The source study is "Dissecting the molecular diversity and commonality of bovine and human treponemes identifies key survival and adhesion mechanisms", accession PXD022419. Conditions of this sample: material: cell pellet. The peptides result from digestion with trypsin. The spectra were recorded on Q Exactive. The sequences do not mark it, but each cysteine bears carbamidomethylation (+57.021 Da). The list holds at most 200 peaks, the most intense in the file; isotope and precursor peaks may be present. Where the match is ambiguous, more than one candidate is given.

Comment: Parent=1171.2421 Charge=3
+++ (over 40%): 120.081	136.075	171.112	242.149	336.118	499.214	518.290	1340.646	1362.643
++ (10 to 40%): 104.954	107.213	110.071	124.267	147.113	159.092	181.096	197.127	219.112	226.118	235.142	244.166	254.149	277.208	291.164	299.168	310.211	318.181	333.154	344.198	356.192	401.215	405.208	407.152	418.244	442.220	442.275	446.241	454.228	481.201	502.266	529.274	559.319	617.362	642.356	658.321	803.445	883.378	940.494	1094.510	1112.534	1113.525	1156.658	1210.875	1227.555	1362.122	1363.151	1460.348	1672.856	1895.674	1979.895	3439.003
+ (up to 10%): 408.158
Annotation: 147.113 -> y1+ +K, 291.164 -> y3+ +GS, 405.208 -> y4+ +N, 518.290 -> y5+ +L, 617.362 -> y6+ +V, 803.445 -> y7+ +W, 940.494 -> y8+ +H, 1112.534 -> y10+ +GD, 1227.555 -> y11+ +D, 1340.646 -> y12+ +L, 1362.122 -> y27++, 171.112 -> b2+ +IG, 242.149 -> b3+ +A, 446.241 -> b5+ +FG, 559.319 -> b6+ +L, 1094.510 -> y10-H2O+, 642.356 -> b7-H2O+, 418.244 -> a5+, 226.118 -> int. PGA, 318.181 -> int. FGL, 333.154 -> int. GAFG, 499.214 -> int. PGAGTD, 110.071 -> immonium H, 120.081 -> immonium F, 159.092 -> immonium W
Proposed sequence: IGAFGLTEPGAGTDAQGQQTTAVLDGDHWVLNGSK - 90%
PTMs: none
Molecular formula: C152H235N43O53
Monoisotopic mass: 3510.7015 Da
Intensity explained: 49%
Cleavages seen: 15 of 34
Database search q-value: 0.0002
Stretches of unproven order: I1-G2, F4-G5, T7-E8, P9-V23, G26-D27, G33-S34